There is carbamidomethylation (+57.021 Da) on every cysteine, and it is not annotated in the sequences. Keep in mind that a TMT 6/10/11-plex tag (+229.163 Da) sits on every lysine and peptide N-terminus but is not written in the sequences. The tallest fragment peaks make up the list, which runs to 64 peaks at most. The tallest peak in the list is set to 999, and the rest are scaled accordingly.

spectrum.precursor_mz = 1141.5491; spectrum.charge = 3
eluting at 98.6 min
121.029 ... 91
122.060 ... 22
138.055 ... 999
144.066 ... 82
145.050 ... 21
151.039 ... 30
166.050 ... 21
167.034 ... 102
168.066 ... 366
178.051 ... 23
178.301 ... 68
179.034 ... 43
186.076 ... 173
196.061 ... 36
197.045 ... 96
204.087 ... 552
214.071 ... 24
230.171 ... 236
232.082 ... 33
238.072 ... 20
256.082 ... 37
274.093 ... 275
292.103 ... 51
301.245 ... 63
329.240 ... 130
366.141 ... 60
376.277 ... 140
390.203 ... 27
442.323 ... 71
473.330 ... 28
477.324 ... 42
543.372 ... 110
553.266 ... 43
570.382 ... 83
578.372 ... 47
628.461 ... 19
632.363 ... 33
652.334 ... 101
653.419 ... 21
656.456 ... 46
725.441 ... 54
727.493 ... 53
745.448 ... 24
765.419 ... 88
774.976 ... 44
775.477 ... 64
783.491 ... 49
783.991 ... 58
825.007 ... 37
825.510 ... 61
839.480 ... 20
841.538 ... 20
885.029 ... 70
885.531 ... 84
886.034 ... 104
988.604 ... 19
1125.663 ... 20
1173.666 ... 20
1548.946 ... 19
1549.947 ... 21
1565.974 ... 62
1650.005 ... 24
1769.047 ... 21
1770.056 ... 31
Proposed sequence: VLTLANFTTK with an N-glycan of about 1857 Da, composition not settled (90%)
Matched peaks: 138.055 -> ox HexNAc fragment | 204.087 -> ox HexNAc | 168.066 -> ox HexNAc-2H2O | 274.093 -> ox NeuAc-H2O | 230.171 -> intact tag | 186.076 -> ox HexNAc-H2O | 376.277 -> y1+ | 329.240 -> b1+ | 543.372 -> b3+ | 886.034 -> Y1++ iso2 | 885.531 -> Y1++ iso1 | 144.066 -> ox HexNAc fragment | 442.323 -> b2+ | 885.029 -> Y1++ | 301.245 -> a1+ | 1565.974 -> Y0+ | 366.141 -> ox HexHexNAc | 783.991 -> Y0++ iso1 | 725.441 -> y4+ | 727.493 -> b5+ | 292.103 -> ox NeuAc | 783.491 -> Y0++ | 578.372 -> y3+ | 656.456 -> b4+ | 477.324 -> y2+ | 1770.056 -> Y1+ iso1 | 1769.047 -> Y1+ | 1173.666 -> b9-NH3+ | 839.480 -> y5+ | 841.538 -> b6+ | 628.461 -> a4+ | 988.604 -> b7+

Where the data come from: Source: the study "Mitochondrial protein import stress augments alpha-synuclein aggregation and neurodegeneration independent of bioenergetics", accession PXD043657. Material from Mus musculus was analysed. Sample details: material: spinal cord, Triton X-100 insoluble fraction; extract: 0.5% Triton X-100 insoluble fraction. The proteins had been digested by trypsin. Acquired on Orbitrap Fusion Lumos.